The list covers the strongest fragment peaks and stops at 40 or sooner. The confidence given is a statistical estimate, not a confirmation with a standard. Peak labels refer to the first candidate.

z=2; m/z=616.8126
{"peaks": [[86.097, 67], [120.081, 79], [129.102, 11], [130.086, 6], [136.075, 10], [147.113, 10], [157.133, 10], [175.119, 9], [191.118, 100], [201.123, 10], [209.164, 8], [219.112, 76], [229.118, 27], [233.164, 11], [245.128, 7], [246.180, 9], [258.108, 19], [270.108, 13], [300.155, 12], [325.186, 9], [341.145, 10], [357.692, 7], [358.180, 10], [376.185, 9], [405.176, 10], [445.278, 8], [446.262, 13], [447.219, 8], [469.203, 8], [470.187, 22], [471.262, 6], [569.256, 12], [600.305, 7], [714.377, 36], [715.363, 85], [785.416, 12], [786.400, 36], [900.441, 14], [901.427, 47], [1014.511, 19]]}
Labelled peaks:
- 147.113: y1
- 246.180: y2
- 446.262: y4
- 715.363: y7
- 358.180: y7 2+
- 786.400: y8
- 901.427: y9
- 1014.511: y10
- 219.112: b2
- 447.219: b4
- 129.102: y1-H2O
- 130.086: y1-NH3
- 600.305: y6-H2O
- 191.118: a2
- 201.123: int(ID-CO)
- 229.118: int(ID)
- 270.108: int(PGD)
- 300.155: int(IDA)
- 341.145: int(DAPG)
- 376.185: int(FID)
- 470.187: int(PGDAQ(deam))
- 569.256: int(PGDAQ(deam)V)
- 86.097: immonium L/I
- 120.081: immonium F
Potential peptides:
- AFIDAPGDAQ(deam)VK: highly likely
Molecular formula: C55H85N13O19 | Calculated monoisotopic mass: 1231.6085 Da | Error: +1.8 ppm | Intensity explained: 79% | Backbone bonds with an ion: 7 of 11 | Species: Segatella baroniae

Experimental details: This sample is of Segatella baroniae B14 origin. Digestion of the proteins employed trypsin. The mass spectrometer used was Q Exactive HF, with HCD as the fragmentation method.